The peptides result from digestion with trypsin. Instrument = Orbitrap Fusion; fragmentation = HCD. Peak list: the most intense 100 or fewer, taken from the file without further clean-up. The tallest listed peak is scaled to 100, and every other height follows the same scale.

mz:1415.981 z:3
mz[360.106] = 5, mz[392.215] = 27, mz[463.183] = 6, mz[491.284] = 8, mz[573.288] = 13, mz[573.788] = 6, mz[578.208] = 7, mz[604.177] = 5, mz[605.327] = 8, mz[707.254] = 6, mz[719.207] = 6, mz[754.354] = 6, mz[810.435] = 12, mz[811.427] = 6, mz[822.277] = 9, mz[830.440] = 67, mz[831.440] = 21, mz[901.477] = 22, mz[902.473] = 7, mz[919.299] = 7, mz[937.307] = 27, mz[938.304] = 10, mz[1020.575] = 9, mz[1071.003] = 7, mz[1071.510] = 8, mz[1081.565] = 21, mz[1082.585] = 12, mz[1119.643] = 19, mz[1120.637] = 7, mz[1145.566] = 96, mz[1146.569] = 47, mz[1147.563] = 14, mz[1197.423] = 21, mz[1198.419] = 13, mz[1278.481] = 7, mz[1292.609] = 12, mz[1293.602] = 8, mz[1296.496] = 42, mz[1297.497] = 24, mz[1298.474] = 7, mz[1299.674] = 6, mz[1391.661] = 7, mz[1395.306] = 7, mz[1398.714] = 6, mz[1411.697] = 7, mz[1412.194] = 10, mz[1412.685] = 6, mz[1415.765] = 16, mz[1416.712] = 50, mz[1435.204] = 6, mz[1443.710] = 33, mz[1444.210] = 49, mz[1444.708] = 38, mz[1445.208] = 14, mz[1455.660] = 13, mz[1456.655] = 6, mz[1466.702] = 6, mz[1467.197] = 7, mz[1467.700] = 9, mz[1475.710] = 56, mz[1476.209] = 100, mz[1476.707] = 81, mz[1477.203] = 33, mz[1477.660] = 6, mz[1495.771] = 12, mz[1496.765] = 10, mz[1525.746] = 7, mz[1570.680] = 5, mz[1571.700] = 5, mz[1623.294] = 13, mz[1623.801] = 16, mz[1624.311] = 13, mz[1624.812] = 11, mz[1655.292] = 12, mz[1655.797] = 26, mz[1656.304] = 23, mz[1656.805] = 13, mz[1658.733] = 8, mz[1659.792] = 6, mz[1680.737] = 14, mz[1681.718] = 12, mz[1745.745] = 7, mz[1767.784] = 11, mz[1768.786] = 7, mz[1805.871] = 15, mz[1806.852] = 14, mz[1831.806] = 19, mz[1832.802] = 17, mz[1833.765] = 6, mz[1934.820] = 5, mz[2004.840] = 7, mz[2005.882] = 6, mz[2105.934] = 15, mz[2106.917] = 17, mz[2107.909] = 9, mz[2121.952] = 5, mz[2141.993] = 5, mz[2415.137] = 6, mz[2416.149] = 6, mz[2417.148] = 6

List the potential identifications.
1. AFDEDEDDPYVPMRPGVATPLVSSSDYM[+15.9949]PM[+15.9949]APQNVSASK (99%)

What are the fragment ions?
mz,ion
360.106,int. DED
392.215,y4
463.183,b4
491.284,y5
573.288,y11(2+)
573.788,y11(2+) iso1
578.208,b5
605.327,y6
707.254,b6
822.277,b7
830.440,y8
831.440,y8 iso1
901.477,y9
902.473,y9 iso1
919.299,b8-H2O
937.307,b8
938.304,b8 iso1
1071.003,y20(2+)
1071.510,y20(2+) iso1
1081.565,y11-CH4SO
1145.566,y11
1146.569,y11 iso1
1147.563,y11 iso2
1197.423,b10
1198.419,b10 iso1
1278.481,b11-H2O
1292.609,y12
1293.602,y12 iso1
1296.496,b11
1297.497,b11 iso1
1391.661,y13-CH4SO
1443.710,y28-CH4SO(2+)
1444.210,y28-CH4SO(2+) iso1
1444.708,y28-CH4SO(2+) iso2
1445.208,y28-CH4SO(2+) iso3
1455.660,y13
1456.655,y13 iso1
1466.702,y28-H2O(2+)
1467.197,y28-H2O(2+) iso1
1467.700,y28-H2O(2+) iso2
1475.710,y28(2+)
1476.209,y28(2+) iso1
1476.707,y28(2+) iso2
1477.203,y28(2+) iso3
1477.660,b27(2+)
1570.680,y14
1623.294,y31-CH4SO(2+)
1623.801,y31-CH4SO(2+) iso1
1624.311,y31-CH4SO(2+) iso2
1624.812,y31-CH4SO(2+) iso3
1655.292,y31(2+)
1655.797,y31(2+) iso1
1656.304,y31(2+) iso2
1656.805,y31(2+) iso3
1767.784,y17-CH4SO
1768.786,y17-CH4SO iso1
1831.806,y17
1832.802,y17 iso1
2004.840,b18
2005.882,y37-NH3(2+)
2105.934,b19
2415.137,b22
2416.149,b22 iso1
2417.148,b22 iso2

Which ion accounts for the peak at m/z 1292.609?
Ion: y12. m/z: 1292.609. Corresponds to the last 12 residues (MPMAPQNVSASK), charge 1+.

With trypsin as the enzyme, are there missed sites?
Zero missed sites.